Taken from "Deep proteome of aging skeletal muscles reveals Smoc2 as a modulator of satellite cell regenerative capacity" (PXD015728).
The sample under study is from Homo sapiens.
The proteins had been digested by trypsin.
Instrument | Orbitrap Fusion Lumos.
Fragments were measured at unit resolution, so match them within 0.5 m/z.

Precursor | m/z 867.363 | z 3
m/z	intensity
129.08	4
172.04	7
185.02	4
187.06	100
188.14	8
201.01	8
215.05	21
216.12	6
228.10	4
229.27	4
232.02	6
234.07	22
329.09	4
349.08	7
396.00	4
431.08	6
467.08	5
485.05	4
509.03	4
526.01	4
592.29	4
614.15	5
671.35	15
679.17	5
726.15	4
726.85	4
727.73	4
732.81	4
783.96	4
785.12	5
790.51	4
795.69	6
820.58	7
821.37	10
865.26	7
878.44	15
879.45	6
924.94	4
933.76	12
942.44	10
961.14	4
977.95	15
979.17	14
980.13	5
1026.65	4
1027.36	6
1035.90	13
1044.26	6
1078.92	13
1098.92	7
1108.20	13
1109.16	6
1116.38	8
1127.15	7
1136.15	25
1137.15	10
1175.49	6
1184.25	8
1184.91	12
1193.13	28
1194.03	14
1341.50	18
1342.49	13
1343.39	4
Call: TLN[Deamidated]GGSDAQDGNQPQHNGESNEDSK (more likely than not, 75%); or TLNGGSDAQ[Deamidated]DGNQPQHNGESNEDSK (less likely, 5%); or TLNGGSDAQDGN[Deamidated]QPQHNGESNEDSK (less likely, 5%)
The site of the modification is ambiguous.
Protein's organism: Homo sapiens
Measured neutral mass: 2599.067 Da
Peak labels (top candidate):
234.07: y2
349.08: y3
592.29: y5
865.26: y8
1116.38: y10
1341.50: y12
671.35: y12++
878.44: y16++
942.44: y17++
977.95: y18++
1035.90: y19++
1078.92: y20++
1136.15: y22++
215.05: b2
129.08: y1-H2O
187.06: a2
933.76: y17-NH3++ or y17-H2O++
1184.25: b23++ or y23-H2O++
1342.49: y12 isotope